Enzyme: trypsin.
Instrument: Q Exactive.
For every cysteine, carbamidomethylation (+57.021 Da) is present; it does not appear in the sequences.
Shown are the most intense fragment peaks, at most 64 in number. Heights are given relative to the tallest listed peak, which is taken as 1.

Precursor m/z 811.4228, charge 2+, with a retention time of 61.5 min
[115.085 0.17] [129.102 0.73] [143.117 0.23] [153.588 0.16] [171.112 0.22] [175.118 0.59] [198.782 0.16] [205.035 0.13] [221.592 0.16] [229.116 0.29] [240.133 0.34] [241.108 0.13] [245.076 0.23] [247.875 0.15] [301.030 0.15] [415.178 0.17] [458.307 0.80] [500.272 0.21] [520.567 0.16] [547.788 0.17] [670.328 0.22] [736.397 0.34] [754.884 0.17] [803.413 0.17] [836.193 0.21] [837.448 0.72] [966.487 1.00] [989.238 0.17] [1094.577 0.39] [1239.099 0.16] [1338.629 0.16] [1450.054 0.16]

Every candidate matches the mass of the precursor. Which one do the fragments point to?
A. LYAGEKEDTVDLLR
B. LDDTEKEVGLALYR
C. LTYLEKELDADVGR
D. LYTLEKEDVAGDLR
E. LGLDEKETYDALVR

LGLDEKETYDALVR, choice E. Ion types: b and y; matched: 2 for A, 3 for B, 2 for C, 2 for D and 10 for E.

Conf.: 0.99
Assignments: a(2) = 143.117; b(2) = 171.112; y(1) = 175.118; internal LD = 229.116; internal DE = 245.076; internal GLDE = 415.178; y(4) = 458.307; y(9)(2+) = 547.788; y(6) = 736.397; y(13)(2+) = 754.884; y(7) = 837.448; y(8) = 966.487; y(9) = 1094.577; y(11) = 1338.629